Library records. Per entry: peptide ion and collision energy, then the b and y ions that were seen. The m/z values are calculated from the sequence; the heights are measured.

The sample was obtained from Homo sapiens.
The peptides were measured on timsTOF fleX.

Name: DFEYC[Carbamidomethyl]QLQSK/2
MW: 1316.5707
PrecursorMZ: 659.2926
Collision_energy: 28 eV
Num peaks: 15
263.103 434 b(2)
362.203 633 y(3)
392.145 377 b(3)
475.287 330 y(4)
555.209 309 b(4)
603.346 999 y(5)
715.239 654 b(5)
763.377 309 y(6)
843.298 209 b(6)
926.440 612 y(7)
956.382 230 b(7)
1055.483 575 y(8)
1084.440 256 b(8)
1171.472 99 b(9)
1202.551 225 y(9)

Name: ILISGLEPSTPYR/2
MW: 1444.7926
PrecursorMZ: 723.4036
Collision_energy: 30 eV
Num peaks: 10
340.259 999 b(3)
435.235 441 y(3)
484.313 476 b(5)
597.397 105 b(6)
720.367 523 y(6)
726.440 685 b(7)
849.410 848 y(7)
1019.516 546 y(9)
1106.548 407 y(10)
1219.632 453 y(11)

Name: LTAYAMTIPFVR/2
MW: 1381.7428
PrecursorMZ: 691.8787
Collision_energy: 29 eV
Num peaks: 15
215.139 733 b(2)
286.176 571 b(3)
421.256 311 y(3)
449.239 558 b(4)
518.309 954 y(4)
520.277 636 b(5)
631.393 837 y(5)
651.317 590 b(6)
732.440 837 y(6)
752.365 487 b(7)
863.481 999 y(7)
865.449 298 b(8)
934.518 882 y(8)
1097.581 558 y(9)
1168.618 318 y(10)